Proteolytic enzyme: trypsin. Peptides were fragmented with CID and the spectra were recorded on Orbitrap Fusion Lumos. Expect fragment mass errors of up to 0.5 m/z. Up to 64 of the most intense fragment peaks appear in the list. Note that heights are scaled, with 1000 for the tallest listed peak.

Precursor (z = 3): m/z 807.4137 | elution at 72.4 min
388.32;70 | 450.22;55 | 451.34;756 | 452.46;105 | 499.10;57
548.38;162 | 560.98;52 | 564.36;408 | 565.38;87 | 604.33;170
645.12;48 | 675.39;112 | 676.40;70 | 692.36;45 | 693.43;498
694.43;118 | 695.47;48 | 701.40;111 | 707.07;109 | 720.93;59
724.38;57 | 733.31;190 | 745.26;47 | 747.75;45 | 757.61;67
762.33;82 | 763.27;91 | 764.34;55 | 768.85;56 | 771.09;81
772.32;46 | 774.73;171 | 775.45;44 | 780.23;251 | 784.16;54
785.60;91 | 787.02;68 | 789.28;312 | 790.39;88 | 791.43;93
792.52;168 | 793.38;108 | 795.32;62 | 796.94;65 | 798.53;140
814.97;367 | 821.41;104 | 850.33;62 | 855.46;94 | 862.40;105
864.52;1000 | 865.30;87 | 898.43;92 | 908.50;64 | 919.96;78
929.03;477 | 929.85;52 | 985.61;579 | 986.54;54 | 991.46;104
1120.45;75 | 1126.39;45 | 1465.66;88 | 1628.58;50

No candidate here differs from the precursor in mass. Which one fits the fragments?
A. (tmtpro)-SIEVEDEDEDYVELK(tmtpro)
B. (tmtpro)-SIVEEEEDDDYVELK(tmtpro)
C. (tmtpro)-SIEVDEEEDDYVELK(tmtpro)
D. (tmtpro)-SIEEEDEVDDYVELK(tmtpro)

Best fit: B
The b and y ion matches total 9 for A, 13 for B, 8 for C and 8 for D.

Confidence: almost certain, 99%
Ions assigned: 451.34 = y(1); 452.46 = y(1)+i; 560.98 = b(7)^2; 564.36 = y(2); 565.38 = y(2)+i; 604.33 = b(3); 675.39 = y(3)-18; 693.43 = y(3); 694.43 = y(3)+i; 724.38 = b(10)-18^2; 733.31 = b(4) or b(10)^2; 775.45 = y(4)-17; 780.23 = y(10)^2; 792.52 = y(4); 793.38 = y(4)+i; 814.97 = b(11)^2; 855.46 = b(12)-18^2; 862.40 = b(5); 864.52 = b(12)^2; 919.96 = b(13)-18^2; 929.03 = b(13)^2; 985.61 = b(14)^2; 991.46 = b(6); 1120.45 = b(7); 1465.66 = b(10); 1628.58 = b(11)